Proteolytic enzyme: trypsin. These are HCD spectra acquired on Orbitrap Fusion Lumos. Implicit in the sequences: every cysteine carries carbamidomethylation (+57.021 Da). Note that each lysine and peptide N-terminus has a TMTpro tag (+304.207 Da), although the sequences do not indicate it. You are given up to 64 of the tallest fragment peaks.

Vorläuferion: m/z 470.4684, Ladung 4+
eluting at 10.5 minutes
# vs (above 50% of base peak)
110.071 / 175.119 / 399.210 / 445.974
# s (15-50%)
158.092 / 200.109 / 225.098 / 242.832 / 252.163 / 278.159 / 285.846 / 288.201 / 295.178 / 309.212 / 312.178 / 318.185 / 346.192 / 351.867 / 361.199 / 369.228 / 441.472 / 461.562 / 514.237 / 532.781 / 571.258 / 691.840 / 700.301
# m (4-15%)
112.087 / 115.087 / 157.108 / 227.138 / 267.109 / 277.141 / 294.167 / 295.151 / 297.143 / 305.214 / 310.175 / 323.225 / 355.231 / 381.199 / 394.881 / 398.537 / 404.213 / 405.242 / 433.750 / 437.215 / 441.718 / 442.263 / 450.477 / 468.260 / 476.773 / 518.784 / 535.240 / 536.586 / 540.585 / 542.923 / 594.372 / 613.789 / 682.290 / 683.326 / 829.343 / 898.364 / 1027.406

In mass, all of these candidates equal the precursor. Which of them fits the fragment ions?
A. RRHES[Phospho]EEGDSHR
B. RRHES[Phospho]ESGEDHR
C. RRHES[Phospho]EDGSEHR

A
Count of matched b and y ions: 12 for A, 8 for B and 8 for C.

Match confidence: very strong
Peak assignments:
- H immonium, 110.071
- R-NH3 immonium, 112.087
- y(1)-H2O, 157.108
- y(1)-NH3, 158.092
- y(1), 175.119
- y(3)++, 200.109
- int(SH), 225.098
- b(3)+++, 252.163
- int(HE), 267.109
- y(2)-H2O, 294.167
- y(2)-NH3, 295.151
- b(4)+++, 295.178
- intact tag, 305.214
- b(2)++, 309.212
- y(2), 312.178
- b(3)-NH3++, 369.228
- y(3)-H2O, 381.199
- y(3), 399.210
- b(4)-NH3++, 433.750
- b(4)++, 442.263
- p-H3PO4++++, 445.974
- b(5)-H3PO4++, 476.773
- y(4), 514.237
- y(5), 571.258
- y(6)-H2O, 682.290
- b(9)-H3PO4++, 691.840
- y(6), 700.301
- y(7), 829.343
- y(8)-H3PO4, 898.364
- y(9)-H3PO4, 1027.406